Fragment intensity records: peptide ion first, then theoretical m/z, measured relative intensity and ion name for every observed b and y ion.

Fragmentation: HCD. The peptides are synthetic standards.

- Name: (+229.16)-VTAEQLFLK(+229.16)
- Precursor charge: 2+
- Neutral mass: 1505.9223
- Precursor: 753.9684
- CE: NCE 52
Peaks
329.239 : 100 b1
376.276 : 36 y1
430.286 : 60 b2
489.360 : 12 y2
501.323 : 36 b3
630.366 : 43 b4
636.428 : 5 y3
749.512 : 2 y4
758.425 : 23 b5
871.509 : 2 b6

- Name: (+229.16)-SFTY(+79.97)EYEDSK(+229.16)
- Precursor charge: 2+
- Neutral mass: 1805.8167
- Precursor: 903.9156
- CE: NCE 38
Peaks
317.202 : 45 b1
376.276 : 22 y1
463.308 : 100 y2
464.271 : 16 b2
565.318 : 18 b3
578.335 : 22 y3
707.377 : 12 y4
808.348 : 6 b4
870.441 : 14 y5
937.391 : 16 b5
999.483 : 7 y6
1100.454 : 5 b6
1229.496 : 5 b7
1242.513 : 3 y7
1343.561 : 3 y8
1344.523 : 14 b8
1431.555 : 2 b9
1490.629 : 2 y9

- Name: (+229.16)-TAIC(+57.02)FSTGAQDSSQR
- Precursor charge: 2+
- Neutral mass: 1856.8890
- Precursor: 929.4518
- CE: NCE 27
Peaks
175.119 : 19 y1
303.178 : 4 y2
331.218 : 30 b1
390.210 : 5 y3
402.255 : 38 b2
477.242 : 100 y4
515.339 : 46 b3
592.269 : 6 y5
675.370 : 21 b4
720.327 : 3 y6
791.364 : 3 y7
822.438 : 16 b5
848.386 : 12 y8
909.470 : 12 b6
949.433 : 9 y9
1010.518 : 10 b7
1036.465 : 14 y10
1067.539 : 5 b8
1138.576 : 9 b9
1183.534 : 10 y11
1266.635 : 5 b10
1343.564 : 20 y12
1381.662 : 22 b11
1456.649 : 9 y13
1468.694 : 2 b12
1527.686 : 8 y14
1683.785 : 2 b14

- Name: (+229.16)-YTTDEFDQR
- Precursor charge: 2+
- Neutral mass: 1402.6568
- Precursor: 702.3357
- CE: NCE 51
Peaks
175.119 : 70 y1
303.178 : 100 y2
393.234 : 29 b1
418.204 : 1 y3
494.281 : 13 b2
565.273 : 2 y4
595.329 : 6 b3
694.315 : 3 y5
710.356 : 36 b4
839.398 : 3 b5

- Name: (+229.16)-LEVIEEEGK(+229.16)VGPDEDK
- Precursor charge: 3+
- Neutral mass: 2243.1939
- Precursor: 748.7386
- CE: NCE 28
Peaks
147.113 : 20 y1
262.140 : 30 y2
343.254 : 25 b1
391.182 : 20 y3
472.297 : 40 b2
571.365 : 55 b3
587.319 : 10 y9(2+)
603.262 : 15 y5
651.841 : 10 y10(2+)
660.284 : 35 y6
684.449 : 35 b4
743.432 : 100 b9(2+)
759.352 : 10 y7
792.966 : 45 b10(2+)
813.492 : 40 b5
821.477 : 30 b11(2+)
927.517 : 40 b13(2+)
942.535 : 25 b6
992.038 : 15 b14(2+)
1049.551 : 25 b15(2+)
1071.577 : 20 b7
1128.599 : 10 b8